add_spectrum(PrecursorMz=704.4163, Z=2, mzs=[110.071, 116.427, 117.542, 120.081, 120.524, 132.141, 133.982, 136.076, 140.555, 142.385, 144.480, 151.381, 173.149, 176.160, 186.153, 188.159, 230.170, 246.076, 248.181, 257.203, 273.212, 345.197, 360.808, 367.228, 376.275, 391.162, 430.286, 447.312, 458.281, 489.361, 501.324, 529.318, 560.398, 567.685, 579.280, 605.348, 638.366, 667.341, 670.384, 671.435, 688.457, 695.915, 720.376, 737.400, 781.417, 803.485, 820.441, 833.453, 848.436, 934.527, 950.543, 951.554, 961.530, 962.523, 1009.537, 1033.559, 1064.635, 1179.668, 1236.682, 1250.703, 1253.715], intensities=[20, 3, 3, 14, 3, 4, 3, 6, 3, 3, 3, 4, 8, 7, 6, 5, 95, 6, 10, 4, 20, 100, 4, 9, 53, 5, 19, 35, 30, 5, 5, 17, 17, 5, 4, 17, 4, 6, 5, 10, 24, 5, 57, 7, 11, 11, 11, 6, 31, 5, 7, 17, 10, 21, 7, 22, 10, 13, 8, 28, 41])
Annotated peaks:
ion	m/z
y_1 +K(+229.16)	376.275
y_2 +A	447.312
y_3 +L	560.398
y_4 +Q	688.457
y_5 +D	803.485
y_6 +F	950.543
b_1 +(+229.16)-D	345.197
b_2 +I	458.281
b_3 +F	605.348
b_4 +D	720.376
b_5 +Q	848.436
b_6 +L	961.530
y_4-NH3	671.435
a_2	430.286
a_5	820.441
int(FDQ)	391.162
imm. F	120.081
tag ion	230.170
Candidates, best first:
1. (+229.16)-DIFDQLAK(+229.16) - 99%
Mods: a TMT 6/10/11-plex tag on the N-terminus and a TMT 6/10/11-plex tag on K8
Calculated monoisotopic mass: 1406.8175 Da
Error: +0.4 ppm
Intensity explained: 58%
Backbone bonds with an ion: 7 of 7
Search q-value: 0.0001
Organism: Homo sapiens

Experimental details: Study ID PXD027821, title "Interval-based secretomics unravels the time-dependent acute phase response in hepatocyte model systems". Organism of origin: Homo sapiens. Conditions of this sample: material: secretome (cell culture supernatant). Proteins were digested with trypsin. The mass spectrometer used for acquisition was Q Exactive.